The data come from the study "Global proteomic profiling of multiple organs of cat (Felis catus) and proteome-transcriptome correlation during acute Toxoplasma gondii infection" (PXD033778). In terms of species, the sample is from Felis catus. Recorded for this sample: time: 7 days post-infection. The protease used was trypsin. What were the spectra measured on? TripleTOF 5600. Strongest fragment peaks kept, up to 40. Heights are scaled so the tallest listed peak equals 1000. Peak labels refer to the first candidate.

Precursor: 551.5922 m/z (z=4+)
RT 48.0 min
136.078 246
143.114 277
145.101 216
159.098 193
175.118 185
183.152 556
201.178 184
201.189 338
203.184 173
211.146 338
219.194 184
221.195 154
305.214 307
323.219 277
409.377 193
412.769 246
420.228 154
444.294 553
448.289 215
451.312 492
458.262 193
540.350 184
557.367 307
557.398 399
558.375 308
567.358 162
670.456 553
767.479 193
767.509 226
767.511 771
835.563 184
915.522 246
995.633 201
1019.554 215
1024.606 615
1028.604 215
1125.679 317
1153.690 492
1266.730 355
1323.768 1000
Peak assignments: 175.12 y1, 412.77 b2^2, 444.29 y4, 448.29 b3^2, 540.35 y5-NH3, 557.37 y5, 670.46 y6, 767.51 y7, 1024.61 b4, 1153.69 b5, 1266.73 b6, 1323.77 b7
Ranking:
* (+304.21)-SK(+304.21)AEELGLPILGVLR, probability 99%
Modifications: an iTRAQ 8-plex tag on the N-terminus and an iTRAQ 8-plex tag on K2 | Monoisotopic mass: 2202.3561 Da | Error: -7.4 ppm | Bond coverage: 11 of 14 | Protein's organism: Felis catus | Observed mass: 2202.340 Da